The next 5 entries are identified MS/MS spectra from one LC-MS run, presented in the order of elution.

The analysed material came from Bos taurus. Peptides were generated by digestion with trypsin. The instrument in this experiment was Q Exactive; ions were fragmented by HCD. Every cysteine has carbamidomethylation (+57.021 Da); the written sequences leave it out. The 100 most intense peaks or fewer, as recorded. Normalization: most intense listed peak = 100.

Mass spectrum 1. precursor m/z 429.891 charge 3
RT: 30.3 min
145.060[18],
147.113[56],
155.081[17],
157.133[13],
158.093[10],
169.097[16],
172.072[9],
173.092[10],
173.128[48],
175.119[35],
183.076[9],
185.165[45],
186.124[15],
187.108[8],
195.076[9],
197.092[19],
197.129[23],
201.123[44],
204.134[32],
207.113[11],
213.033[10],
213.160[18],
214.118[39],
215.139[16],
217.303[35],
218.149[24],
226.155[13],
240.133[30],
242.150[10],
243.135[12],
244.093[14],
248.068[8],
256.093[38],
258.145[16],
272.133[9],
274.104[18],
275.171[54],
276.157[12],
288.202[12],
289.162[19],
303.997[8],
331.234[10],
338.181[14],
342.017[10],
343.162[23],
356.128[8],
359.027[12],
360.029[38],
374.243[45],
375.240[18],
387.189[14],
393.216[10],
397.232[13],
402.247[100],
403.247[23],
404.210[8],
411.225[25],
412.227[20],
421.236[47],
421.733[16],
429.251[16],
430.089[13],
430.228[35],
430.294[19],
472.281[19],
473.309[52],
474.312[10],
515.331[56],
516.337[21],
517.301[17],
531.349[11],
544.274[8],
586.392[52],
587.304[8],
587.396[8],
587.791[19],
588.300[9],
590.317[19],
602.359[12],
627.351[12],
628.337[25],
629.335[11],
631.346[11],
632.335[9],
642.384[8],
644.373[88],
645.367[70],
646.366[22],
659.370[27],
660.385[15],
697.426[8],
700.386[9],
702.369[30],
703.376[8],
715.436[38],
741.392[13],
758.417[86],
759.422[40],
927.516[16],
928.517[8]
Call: LSCPKPDITEK (0.90)
Fragment matches: y1+ (147.113) | a2+ (173.128) | b2+ (201.123) | y6+ (702.369) | y10++ (587.791) | y4-H2O+ (472.281) | y2-H2O+ (258.145) | y8+ (927.516) | y2+ (276.157) | y8+ isotope (928.517) | y6+ isotope (703.376) | y9++ (544.274) | y5-H2O+ (587.304)
Likely interfering peptide: GSELVVAGK [z=2] - b2+ (145.060) | y2+ (204.134) | b3+ (274.104) | y3+ (275.171) | b4+ (387.189) | y5+ (473.309) | y6+ (586.392) | y7+ (715.436)

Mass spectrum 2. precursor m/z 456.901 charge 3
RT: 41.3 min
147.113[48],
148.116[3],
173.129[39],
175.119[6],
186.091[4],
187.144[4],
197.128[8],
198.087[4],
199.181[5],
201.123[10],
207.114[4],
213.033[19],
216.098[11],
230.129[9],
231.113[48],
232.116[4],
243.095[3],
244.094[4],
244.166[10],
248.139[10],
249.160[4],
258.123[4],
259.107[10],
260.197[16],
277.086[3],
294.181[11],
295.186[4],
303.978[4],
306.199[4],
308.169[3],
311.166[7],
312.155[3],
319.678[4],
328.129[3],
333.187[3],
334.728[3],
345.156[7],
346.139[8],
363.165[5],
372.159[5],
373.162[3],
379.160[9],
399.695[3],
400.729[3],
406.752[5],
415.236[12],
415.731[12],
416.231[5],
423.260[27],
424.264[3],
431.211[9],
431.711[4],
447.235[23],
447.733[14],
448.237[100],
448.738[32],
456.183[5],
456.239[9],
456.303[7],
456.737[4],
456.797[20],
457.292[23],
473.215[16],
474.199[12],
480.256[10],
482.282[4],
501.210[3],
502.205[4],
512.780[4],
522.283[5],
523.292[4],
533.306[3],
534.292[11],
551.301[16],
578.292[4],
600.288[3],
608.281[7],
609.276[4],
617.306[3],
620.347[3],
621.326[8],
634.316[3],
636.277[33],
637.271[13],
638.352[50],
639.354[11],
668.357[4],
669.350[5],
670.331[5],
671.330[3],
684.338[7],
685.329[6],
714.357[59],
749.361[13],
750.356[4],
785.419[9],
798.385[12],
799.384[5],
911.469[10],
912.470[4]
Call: AGDTILNSDHIGR (0.90)
Fragment matches: y8-H2O++ (447.235) | y8-H2O++ isotope (447.733) | y7+ (798.385) | a3+ (216.098) | y8+ (911.469) | y6+ (684.338) | y1+ (175.119) | y7+ isotope (799.384) | y4+ (482.282) | b3+ (244.094) | y9++ (512.780) | y8+ isotope (912.470) | y7++ (399.695)

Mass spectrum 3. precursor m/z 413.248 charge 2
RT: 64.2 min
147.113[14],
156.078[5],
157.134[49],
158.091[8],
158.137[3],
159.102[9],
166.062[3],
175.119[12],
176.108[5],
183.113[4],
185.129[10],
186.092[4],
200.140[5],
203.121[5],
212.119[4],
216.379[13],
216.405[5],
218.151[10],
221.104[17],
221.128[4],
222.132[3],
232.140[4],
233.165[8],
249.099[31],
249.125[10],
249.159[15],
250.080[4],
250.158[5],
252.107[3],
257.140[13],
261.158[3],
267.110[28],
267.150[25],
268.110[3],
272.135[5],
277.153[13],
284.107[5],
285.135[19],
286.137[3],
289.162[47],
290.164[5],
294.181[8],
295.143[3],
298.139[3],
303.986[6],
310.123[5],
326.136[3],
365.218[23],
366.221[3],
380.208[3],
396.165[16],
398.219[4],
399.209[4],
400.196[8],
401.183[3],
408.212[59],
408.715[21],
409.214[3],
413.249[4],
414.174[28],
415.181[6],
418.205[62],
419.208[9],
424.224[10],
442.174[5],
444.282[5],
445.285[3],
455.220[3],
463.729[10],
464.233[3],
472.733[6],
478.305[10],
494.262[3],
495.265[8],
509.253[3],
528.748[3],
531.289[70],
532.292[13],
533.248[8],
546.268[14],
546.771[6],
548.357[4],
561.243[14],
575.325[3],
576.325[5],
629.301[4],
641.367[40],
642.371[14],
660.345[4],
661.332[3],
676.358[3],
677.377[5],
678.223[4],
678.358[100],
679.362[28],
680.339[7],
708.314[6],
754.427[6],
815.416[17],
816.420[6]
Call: AIYIFAK (0.90)
Fragment matches: a2+ (157.134) | y5+ (641.367) | y3+ (365.218) | y5+ isotope (642.371) | y1+ (147.113) | y4+ (478.305) | b2+ (185.129) | y2+ (218.151) | y2-H2O+ (200.140) | precursor++ (413.249) | y3+ isotope (366.221) | a2+ isotope (158.137)

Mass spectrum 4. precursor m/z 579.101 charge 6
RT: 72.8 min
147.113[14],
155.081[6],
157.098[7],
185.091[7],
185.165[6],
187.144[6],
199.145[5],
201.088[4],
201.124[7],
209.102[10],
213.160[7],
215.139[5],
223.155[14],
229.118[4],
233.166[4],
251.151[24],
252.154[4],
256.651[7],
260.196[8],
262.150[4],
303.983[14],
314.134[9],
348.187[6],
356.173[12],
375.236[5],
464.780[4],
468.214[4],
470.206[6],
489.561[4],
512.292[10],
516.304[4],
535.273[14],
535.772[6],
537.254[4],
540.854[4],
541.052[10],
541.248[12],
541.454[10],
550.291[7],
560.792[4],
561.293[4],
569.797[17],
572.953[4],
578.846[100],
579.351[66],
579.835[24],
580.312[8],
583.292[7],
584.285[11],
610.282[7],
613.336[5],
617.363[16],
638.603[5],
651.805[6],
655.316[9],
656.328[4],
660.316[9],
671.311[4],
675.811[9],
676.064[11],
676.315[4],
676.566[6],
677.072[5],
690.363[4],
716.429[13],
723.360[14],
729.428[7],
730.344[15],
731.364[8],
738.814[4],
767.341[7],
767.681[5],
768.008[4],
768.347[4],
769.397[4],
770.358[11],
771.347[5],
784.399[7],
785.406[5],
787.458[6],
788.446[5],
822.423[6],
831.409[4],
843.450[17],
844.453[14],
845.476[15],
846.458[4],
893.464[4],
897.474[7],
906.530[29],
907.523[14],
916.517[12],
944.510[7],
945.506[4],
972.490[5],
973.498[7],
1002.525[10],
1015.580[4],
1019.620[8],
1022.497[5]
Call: AHFLDADPGFVHSDGTISHHDM(ox)YDYLHLSR (0.90)
Fragment matches: b3+ (356.173) | b7+ (770.358) | b5+ (584.285) | b2+ (209.102) | y4+ (512.292) | b6+ (655.316) | y4++ (256.651) | y19+++ (767.341) | y3+ (375.236) | y6+ (788.446) | y19+++ isotope (767.681) | y2+ (262.150) | y19+++ 3rd isotope (768.347) | y19+++ 2nd isotope (768.008)
Likely interfering peptide: MQHNVLVAEVTQQLK [z=3] - y1+ (147.113) | y2+ (260.196) | y5+ (617.363) | y6+ (716.429) | b6+ (723.360) | b7+ (822.423) | y7+ (845.476) | b8+ (893.464) | y9+ (1015.580)

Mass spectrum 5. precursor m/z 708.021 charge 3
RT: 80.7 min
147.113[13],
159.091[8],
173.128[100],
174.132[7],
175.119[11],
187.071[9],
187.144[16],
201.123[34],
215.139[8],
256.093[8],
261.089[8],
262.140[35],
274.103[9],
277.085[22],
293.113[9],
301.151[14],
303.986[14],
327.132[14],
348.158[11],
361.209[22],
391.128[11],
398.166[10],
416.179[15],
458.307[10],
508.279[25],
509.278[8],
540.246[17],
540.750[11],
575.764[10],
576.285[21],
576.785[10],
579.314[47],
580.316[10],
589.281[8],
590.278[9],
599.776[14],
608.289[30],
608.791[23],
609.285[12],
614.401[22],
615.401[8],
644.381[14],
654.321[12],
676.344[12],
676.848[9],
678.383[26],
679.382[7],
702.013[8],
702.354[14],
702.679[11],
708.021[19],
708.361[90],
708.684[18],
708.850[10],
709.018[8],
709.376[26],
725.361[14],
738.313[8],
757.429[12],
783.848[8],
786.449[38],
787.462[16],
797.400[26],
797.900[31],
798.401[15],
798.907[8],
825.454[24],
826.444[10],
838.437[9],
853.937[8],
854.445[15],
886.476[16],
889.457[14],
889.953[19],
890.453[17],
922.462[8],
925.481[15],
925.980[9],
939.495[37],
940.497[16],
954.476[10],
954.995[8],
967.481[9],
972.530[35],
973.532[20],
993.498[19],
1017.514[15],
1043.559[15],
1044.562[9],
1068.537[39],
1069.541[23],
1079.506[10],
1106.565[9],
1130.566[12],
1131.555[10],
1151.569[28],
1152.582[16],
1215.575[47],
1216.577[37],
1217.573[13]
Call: DGTAAIHFEHAWGDGVAVLR (0.99)
Fragment matches: y8+ (786.449) | y9+ (972.530) | y14++ isotope (797.900) | y14++ (797.400) | y6+ (614.401) | y9+ isotope (973.532) | y16++ isotope (889.953) | precursor+++ (708.021) | b10++ (540.246) | y16++ 2nd isotope (890.453) | y15++ isotope (854.445) | y14++ 2nd isotope (798.401) | b5+ (416.179) | y10+ (1043.559) | precursor-NH3+++ (702.354) | y16++ (889.457) | b4-H2O+ (327.132) | int GTAA (301.151) | y1+ (175.119) | b10++ isotope (540.750) | b10+ (1079.506) | b11++ (575.764) | y4+ (458.307) | b5-H2O+ (398.166) | b3+ (274.103) | y10+ isotope (1044.562) | precursor-H2O+++ (702.013) | y15++ (853.937) | b3-H2O+ (256.093) | Imm-W (159.091) | y6+ isotope (615.401) | y14++ 3rd isotope (798.907)
Likely interfering peptide: TVM(ox)ENFVAFVDK [z=2] - y1+ (147.113) | b2+ (201.123) | y2+ (262.140) | b3+ (348.158) | y3+ (361.209) | y4+ (508.279) | y5+ (579.314) | y6+ (678.383) | b6+ (738.313) | y7+ (825.454) | y8+ (939.495) | y9+ (1068.537) | y10+ (1215.575)